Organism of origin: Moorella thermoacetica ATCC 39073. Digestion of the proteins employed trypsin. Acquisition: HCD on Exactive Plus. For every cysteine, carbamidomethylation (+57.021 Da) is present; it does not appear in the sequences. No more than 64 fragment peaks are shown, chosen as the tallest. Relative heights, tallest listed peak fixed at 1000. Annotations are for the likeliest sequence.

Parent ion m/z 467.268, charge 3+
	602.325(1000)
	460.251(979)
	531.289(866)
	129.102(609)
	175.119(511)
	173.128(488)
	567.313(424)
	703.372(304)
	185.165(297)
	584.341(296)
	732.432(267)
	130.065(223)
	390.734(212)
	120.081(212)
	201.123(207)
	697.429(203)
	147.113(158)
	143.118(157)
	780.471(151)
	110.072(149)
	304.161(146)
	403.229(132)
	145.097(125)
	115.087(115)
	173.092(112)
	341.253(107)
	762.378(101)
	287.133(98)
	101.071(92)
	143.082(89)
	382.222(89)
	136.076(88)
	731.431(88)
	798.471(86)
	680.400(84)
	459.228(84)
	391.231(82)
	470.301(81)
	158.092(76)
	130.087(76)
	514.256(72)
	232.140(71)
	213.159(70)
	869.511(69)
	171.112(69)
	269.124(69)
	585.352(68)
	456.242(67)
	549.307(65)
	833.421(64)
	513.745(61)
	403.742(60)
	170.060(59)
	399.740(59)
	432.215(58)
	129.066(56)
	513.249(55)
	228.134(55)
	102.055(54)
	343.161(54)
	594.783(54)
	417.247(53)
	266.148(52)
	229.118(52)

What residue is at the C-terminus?
R (arginine).

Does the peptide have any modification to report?
Nope.

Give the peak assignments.
int. AG-CO at 101.071 | E immonium at 102.055 | int. AA-CO at 115.087 | int. AG at 129.066 | int. AA at 143.082 | int. TA-CO at 145.097 | y1-NH3 at 158.092 | int. TA at 173.092 | y1 at 175.119 | int. LV-CO at 185.165 | int. VE-CO at 201.123 | int. LV at 213.159 | int. NL at 228.134 | int. VE at 229.118 | y5++ at 266.148 | y2-NH3 at 287.133 | y2 at 304.161 | b3 at 341.253 | int. VEN at 343.161 | b7-H2O++ at 390.734 | b7-NH3++ at 391.231 | b7++ at 399.740 | y3 at 403.229 | y4 at 460.251 | b4 at 470.301 | y5 at 531.289 | b5-NH3 at 567.313 | b5 at 584.341 | y6 at 602.325 | b6-NH3 at 680.400 | b6 at 697.429 | y7 at 703.372 | b7 at 798.471 | b8 at 869.511

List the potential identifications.
#1 KLVENLTAAGVER 99%

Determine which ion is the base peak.
m/z 602.325 is assigned as y6, that is, the last 6 residues (AAGVER), charge 1+.

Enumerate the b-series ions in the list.
b3, b4, b5, b6, b7 and b8.

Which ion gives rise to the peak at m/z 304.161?
m/z 304.161 represents y2, namely the last 2 residues (ER), charge 1+.